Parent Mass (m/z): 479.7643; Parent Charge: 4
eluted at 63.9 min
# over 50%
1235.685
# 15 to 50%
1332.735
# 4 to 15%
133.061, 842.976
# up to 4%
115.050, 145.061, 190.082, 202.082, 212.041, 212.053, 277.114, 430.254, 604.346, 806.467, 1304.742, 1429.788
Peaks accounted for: y2-18 at 115.050, y2 at 133.061, internal-SG at 145.061, y3 at 190.082, internal-SGG at 202.082, y4 at 277.114, b11 at 1235.685, a12 at 1304.742, b12 at 1332.735, b13 at 1429.788
Match: KREEAPSLRPAPPPISGGG 90%
Calculated mass: 1915.0276 Da
Precursor mass error: +0.3 ppm
Source protein: Fibrinogen beta chain (FGB, P02675)
Residues: 52-70
Order taken from the database: K1-A11, P14-I15

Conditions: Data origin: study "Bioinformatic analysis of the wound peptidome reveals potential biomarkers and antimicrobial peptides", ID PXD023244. The specimen is from Homo sapiens. Experimental condition: material: wound fluid; method: Q Exactive HF-X, label free, data-dependent acquisition. No digest: the peptides were measured without adding a protease.